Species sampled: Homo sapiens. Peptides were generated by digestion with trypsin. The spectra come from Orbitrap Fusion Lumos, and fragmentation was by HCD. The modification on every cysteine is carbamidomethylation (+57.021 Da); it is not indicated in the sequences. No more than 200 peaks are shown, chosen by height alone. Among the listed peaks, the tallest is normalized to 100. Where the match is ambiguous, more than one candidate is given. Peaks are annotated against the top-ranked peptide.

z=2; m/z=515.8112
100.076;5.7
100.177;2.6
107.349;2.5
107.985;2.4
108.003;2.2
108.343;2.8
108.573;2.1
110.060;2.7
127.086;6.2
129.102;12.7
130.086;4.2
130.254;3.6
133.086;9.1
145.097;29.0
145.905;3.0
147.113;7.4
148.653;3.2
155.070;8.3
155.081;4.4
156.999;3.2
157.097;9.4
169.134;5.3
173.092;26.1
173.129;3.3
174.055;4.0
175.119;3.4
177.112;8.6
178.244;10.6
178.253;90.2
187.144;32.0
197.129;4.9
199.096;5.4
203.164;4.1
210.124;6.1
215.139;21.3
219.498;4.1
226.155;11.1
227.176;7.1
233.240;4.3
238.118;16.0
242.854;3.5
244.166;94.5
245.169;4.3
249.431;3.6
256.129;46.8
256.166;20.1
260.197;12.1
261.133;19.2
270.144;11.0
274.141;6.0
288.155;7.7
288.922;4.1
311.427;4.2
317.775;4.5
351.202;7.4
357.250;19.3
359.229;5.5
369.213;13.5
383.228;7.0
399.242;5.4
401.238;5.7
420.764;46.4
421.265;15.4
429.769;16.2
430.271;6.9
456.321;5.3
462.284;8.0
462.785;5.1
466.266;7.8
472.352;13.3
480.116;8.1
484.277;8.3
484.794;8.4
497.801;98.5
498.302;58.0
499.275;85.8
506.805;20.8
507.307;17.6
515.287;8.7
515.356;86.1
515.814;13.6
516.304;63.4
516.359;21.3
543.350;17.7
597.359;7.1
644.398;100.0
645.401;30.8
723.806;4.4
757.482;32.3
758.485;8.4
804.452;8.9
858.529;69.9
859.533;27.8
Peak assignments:
m/z 129.102: y1-H2O
m/z 130.086: y1-NH3
m/z 145.097: a2
m/z 147.113: y1
m/z 155.081: b2-H2O
m/z 173.092: b2
m/z 187.144: internal TI-CO
m/z 197.129: internal TI-H2O
m/z 215.139: internal TI
m/z 226.155: y2-H2O
m/z 244.166: y2
m/z 245.169: y2 isotope
m/z 256.129: b3-H2O
m/z 270.144: internal TSV-H2O
m/z 274.141: b3
m/z 288.155: internal TSV
m/z 357.250: y3
m/z 369.213: b4-H2O
m/z 401.238: internal ITSV
m/z 420.764: y8-H2O++
m/z 421.265: y8-H2O++ isotope
m/z 429.769: y8++
m/z 430.271: y8++ isotope
m/z 456.321: y4
m/z 506.805: prec-H2O++
m/z 507.307: prec-H2O++ isotope
m/z 515.814: prec++
m/z 543.350: y5
m/z 644.398: y6
m/z 645.401: y6 isotope
m/z 757.482: y7
m/z 758.485: y7 isotope
m/z 858.529: y8
m/z 859.533: y8 isotope
Proposed peptides:
* ATTITSVLPK, 99%
PTMs: none
Intensity explained: 49%
Cleavages seen: 8 of 9
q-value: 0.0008
Taxon: Homo sapiens
Precursor neutral mass: 1029.608 Da
Order taken from the database: A1-T2